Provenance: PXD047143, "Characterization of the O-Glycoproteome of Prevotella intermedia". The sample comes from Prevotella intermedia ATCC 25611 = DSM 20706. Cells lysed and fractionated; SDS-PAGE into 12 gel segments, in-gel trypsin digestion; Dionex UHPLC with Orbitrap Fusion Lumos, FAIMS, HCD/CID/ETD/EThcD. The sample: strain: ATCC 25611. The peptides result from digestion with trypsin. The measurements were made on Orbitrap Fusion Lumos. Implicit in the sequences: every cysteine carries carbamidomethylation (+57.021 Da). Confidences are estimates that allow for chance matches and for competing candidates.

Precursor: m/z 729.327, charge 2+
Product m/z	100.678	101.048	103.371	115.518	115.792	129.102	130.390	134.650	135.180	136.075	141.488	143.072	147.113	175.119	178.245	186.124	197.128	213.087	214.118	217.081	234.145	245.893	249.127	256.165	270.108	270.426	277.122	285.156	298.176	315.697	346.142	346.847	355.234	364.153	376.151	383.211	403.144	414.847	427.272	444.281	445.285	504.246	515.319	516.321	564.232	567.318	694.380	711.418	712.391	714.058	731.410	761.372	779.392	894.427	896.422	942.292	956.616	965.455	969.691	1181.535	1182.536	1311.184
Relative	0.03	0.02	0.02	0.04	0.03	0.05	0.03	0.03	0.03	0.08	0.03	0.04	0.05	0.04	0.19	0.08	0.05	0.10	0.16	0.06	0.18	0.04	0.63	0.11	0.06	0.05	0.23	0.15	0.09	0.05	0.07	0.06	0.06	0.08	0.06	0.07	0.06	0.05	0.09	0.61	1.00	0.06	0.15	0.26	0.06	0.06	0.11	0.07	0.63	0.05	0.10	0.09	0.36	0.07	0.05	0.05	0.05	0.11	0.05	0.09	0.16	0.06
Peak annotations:
  147.113 y1 +K
  567.318 y4 +YKE
  779.392 y6 +PD
  894.427 y7 +D
  965.455 y8 +A
  1181.535 y10 +SE
  277.122 b2 +M(+31.99)L
  364.153 b3 +S
  564.232 b5 +EA
  129.102 y1-H2O
  761.372 y6-H2O
  346.142 b3-H2O
  249.127 a2
  376.151 internal-PDY
  403.144 internal-SEAD
  504.246 internal-PDYK
  136.075 Y immonium
Putative peptide: M(+31.99)LSEADPDYKEK (highly likely)
Modifications: dioxidation on M1
Elemental formula: C61H96N14O25S
Monoisotopic mass: 1456.6392 Da
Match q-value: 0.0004